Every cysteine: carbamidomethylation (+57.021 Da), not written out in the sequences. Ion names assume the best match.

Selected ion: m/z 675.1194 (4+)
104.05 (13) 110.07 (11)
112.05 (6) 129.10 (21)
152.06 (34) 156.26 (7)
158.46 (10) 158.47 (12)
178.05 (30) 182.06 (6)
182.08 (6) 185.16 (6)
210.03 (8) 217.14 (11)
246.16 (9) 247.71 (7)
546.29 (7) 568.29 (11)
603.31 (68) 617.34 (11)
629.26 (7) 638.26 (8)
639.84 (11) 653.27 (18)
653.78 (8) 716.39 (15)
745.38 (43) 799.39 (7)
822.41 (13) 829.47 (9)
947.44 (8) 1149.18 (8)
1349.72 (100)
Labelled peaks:
y1-H2O	129.10
y6	546.29
y7	603.31
y8	716.39
y9	829.47
Sequence: LRNGDTSNGVELGKSNILLIGPTGSGK, about even, 60%

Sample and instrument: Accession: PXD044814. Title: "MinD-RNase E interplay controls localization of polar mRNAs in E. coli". The sample comes from Escherichia coli. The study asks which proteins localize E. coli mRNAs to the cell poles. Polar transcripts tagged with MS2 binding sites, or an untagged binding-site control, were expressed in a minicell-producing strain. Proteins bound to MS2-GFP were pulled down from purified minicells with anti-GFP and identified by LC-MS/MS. The digest was prepared with trypsin. The mass spectrometer used for acquisition was Q Exactive Plus. The peak lists were processed by MaxQuant, which moves fragments of known charge to their 1+ m/z.